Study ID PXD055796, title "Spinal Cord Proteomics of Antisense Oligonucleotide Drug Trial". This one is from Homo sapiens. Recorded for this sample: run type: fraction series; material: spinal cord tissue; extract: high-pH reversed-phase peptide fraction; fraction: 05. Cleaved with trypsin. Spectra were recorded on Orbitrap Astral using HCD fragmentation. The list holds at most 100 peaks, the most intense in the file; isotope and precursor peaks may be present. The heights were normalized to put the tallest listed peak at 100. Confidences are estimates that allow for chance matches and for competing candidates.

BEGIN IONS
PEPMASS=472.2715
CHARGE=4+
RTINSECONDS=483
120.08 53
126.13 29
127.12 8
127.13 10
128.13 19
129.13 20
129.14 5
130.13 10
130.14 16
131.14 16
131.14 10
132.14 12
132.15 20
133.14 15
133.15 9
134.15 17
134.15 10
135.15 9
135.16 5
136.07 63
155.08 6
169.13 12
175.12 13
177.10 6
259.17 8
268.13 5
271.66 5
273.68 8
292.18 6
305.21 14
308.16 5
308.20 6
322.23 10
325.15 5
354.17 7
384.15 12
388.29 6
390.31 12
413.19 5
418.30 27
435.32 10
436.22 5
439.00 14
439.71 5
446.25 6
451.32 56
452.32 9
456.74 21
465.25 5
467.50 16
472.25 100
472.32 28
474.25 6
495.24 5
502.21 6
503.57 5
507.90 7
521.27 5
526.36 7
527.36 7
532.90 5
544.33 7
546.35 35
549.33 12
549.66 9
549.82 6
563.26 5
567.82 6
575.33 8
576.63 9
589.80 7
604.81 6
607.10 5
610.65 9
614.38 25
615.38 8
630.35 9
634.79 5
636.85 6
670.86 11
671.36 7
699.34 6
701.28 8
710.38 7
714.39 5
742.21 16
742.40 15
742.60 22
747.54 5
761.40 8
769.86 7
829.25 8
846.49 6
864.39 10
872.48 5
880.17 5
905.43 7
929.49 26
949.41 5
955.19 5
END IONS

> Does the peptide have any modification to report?
Yes. Modification(s): a TMTpro tag on the N-terminus and a TMTpro tag on K11.

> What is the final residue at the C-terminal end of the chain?
The residue is lysine (K).

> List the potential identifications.
[+304.2071]-IQPNDGPVFYK[+304.2071] (confidence 0.99)

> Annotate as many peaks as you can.
immonium Y at 136.07, y1 at 451.32, immonium F at 120.08, b2 at 546.35, tag reporter at 126.13, b1 at 418.30, b6 at 929.49, y2 at 614.38, tag reporter at 132.15, tag reporter at 129.13, tag reporter at 128.13, tag reporter at 134.15, tag reporter at 130.14, tag reporter at 131.14, tag reporter at 133.14, whole tag at 305.21, a1 at 390.31, tag reporter at 132.14, int(PNDG) at 384.15, y9++ at 670.86, tag reporter at 134.15, tag reporter at 131.14, tag reporter at 130.13, tag reporter at 127.13, tag reporter at 135.15, tag reporter at 133.15, y1 isotope at 452.32, y2 isotope at 615.38, tag reporter at 127.12, y9++ isotope at 671.36, b5 at 872.48, tag reporter at 129.14, tag reporter at 135.16

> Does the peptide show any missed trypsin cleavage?
None present.